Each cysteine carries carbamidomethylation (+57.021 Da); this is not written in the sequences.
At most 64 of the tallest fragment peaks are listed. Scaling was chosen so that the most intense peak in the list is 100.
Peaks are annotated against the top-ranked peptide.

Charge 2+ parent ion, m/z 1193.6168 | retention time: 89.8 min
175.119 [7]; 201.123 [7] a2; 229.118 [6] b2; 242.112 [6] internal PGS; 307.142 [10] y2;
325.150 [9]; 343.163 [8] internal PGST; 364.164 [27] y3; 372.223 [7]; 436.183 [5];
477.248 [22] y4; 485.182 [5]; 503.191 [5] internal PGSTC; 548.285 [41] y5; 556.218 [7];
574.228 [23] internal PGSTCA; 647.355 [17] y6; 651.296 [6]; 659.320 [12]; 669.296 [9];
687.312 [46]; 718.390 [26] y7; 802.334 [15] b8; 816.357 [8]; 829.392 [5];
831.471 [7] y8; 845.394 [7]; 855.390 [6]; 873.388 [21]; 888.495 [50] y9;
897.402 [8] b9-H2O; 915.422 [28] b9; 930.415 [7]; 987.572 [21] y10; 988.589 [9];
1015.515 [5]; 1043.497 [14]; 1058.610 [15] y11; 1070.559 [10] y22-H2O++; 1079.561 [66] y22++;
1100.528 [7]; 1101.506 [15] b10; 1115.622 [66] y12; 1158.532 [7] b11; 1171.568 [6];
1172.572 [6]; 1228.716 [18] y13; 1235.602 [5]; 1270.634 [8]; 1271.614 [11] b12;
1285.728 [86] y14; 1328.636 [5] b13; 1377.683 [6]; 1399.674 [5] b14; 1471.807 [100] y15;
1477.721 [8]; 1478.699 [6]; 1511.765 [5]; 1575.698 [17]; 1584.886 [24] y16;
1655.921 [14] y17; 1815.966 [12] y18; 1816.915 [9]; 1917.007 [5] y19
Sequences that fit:
* VEPGSTCAIWGLGAVGLAVALGCK - 99%
Formula: C105H172N28O31S2; Mass error: +0.2 ppm; Share of listed intensity explained: 74%; Source protein: S-(hydroxymethyl)glutathione dehydrogenase (100118368, A0A7M7H841); Position in protein: 192-215; Residues whose order the peaks leave open: V1-E2, P3-S5, C23-K24

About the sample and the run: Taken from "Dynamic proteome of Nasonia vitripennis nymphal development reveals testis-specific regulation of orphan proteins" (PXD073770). Source organism: Nasonia vitripennis. Proteins were cut into peptides with trypsin. Measurements were performed with Q Exactive HF as the instrument.